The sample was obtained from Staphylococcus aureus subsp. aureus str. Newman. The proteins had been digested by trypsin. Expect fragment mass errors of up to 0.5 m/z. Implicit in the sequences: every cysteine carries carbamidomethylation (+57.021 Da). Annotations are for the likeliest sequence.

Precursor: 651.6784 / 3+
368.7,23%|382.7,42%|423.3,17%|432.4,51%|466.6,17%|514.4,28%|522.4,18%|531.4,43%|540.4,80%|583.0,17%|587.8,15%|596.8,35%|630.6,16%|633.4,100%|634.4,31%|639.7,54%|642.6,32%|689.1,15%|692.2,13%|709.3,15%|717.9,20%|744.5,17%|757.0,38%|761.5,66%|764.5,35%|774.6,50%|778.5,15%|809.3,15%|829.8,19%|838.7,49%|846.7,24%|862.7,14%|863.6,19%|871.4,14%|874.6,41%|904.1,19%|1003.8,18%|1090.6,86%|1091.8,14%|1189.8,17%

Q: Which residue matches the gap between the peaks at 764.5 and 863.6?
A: The spacing comes out at 99.1. That corresponds to valine (V), residue mass 99.1.

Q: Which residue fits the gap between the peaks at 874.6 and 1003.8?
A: Peak-to-peak difference 129.2; matches glutamate (E), residue mass 129.0.

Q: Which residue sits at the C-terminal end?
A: K, lysine.

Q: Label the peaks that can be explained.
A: y(5) at 633.4, y(6) at 761.5, y(7) at 874.6, y(8) at 1003.8, y(9) at 1090.6, y(10) at 1189.8, b(4) at 514.4, b(6) at 764.5, b(6)^2 at 382.7, b(7) at 863.6, b(7)^2 at 432.4, b(9)^2 at 540.4, b(10)^2 at 596.8, b(12)^2 at 717.9, b(13)^2 at 774.6, b(14)^2 at 838.7, y(6)-NH3 at 744.5, b(9)-H2O^2 at 531.4, b(10)-H2O^2 at 587.8, y(5) 13C at 634.4, y(9) 13C at 1091.8

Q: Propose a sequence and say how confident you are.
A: ELRDHIVSEIQNLQMK
Estimated confidence: confident